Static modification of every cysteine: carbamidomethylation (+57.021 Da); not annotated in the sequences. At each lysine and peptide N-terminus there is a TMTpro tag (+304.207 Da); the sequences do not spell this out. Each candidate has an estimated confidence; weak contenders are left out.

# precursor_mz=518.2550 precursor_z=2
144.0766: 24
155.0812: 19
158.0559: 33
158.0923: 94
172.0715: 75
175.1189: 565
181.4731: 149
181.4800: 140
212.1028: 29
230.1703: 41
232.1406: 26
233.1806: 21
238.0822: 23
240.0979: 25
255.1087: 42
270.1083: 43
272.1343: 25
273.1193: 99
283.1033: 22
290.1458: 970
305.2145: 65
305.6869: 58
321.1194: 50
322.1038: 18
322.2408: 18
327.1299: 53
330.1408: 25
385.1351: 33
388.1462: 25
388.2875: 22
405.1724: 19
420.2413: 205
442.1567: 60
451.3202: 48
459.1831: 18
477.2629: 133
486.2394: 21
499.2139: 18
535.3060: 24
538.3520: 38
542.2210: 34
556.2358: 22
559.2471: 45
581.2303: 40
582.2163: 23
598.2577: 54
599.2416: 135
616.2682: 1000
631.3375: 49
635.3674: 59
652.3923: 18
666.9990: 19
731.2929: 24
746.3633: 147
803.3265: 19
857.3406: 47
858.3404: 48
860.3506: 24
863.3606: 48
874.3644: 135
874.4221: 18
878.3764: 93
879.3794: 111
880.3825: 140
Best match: DGPGDDR (98%)
PTMs: only the fixed ones
Explained intensity: 67%
Cleavages seen: 5 of 6
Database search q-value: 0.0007
Source protein: Centrosomal protein of 170 kDa protein B (Cep170b, Q80U49)
Residues: 329-335
Measured neutral mass: 1034.495 Da
Stretches of unproven order: P3-G4
Fragment annotation: 155.0812 int GP; 158.0923 y1-NH3+; 175.1189 y1+; 212.1028 int GPG; 270.1083 int PGD; 272.1343 y2-H2O+; 273.1193 y2-NH3+; 290.1458 y2+; 305.2145 intact tag; 327.1299 int GPGD; 385.1351 int PGDD; 388.1462 y3-NH3+; 405.1724 y3+; 420.2413 b1+; 477.2629 b2+; 542.2210 y5-NH3+; 559.2471 y5+; 598.2577 y6-H2O+; 599.2416 y6-NH3+; 616.2682 y6+; 631.3375 b4+; 746.3633 b5+

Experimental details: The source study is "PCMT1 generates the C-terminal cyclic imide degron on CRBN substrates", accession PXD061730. Species in the dataset: Homo sapiens and Mus musculus. Experimental condition: run type: fraction series; material: hippocampus; tmt channels: wild type and Crbn knockout mice (4 each); fraction: 4. Proteins were subjected to digestion with trypsin. These are HCD spectra acquired on Orbitrap Eclipse.